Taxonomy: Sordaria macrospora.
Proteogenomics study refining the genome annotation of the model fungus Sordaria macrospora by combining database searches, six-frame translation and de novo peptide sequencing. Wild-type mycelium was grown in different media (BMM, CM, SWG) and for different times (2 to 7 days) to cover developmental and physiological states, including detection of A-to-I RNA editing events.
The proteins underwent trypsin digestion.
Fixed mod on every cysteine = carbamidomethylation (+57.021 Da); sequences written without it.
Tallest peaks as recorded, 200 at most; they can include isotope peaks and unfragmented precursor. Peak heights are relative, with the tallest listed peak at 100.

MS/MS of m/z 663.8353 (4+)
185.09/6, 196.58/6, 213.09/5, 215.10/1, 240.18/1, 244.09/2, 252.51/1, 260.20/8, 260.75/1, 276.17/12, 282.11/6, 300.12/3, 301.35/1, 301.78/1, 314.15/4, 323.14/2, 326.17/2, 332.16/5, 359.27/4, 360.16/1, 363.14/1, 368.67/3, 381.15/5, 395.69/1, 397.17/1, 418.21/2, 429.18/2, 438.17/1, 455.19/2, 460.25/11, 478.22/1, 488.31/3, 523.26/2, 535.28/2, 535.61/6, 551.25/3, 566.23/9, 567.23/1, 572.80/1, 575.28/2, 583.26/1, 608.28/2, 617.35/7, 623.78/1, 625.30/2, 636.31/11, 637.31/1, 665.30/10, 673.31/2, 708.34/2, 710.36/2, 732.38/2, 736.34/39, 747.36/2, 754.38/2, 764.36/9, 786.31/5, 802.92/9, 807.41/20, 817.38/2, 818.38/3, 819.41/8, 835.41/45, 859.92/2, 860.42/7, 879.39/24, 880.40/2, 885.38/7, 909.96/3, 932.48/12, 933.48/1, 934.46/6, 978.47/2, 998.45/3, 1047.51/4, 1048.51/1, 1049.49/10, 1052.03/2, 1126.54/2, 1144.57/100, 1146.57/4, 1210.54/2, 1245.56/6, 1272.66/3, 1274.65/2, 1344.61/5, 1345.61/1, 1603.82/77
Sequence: AVDQHGQVVDPSFKPDLSDEEVIK
Confidence: very strong
Not ruled out: none
Elemental formula: C116H182N30O41 | Theoretical neutral mass: 2651.3079 Da | Precursor error: +1.6 ppm | Species: Sordaria macrospora | Measured neutral mass: 2651.312 Da | Residues the ladder does not order: A1-H5, I23-K24
Annotation: 213.09: int DP, 215.10: int VD, 244.09: int DQ, 260.20: y2, 276.17: int FK, 282.11: int DPS-18, 300.12: int DPS, 314.15: int PSF-18, 323.14: int QHG, 332.16: int PSF, 359.27: y3, 360.16: b7-17^2+, 368.67: b7^2+, 381.15: int DQH, 397.17: b4-17, 418.21: b8^2+, 438.17: int DQHG, 460.25: int PSFK, 488.31: y4, 523.26: a5, 535.28: y14^3+, 551.25: b5, 572.80: y10^2+, 608.28: b6, 617.35: y5, 708.34: a7, 710.36: y12^2+, 732.38: y6, 736.34: b7, 807.41: a8, 817.38: b8-18, 818.38: b8-17, 819.41: y7, 835.41: b8, 859.92: y15^2+, 932.48: y8, 933.48: y8 M+1, 934.46: b9, 1047.51: y9, 1048.51: y9 M+1, 1049.49: b10, 1126.54: y10-18, 1144.57: y10, 1146.57: b11, 1272.66: y11, 1603.82: y14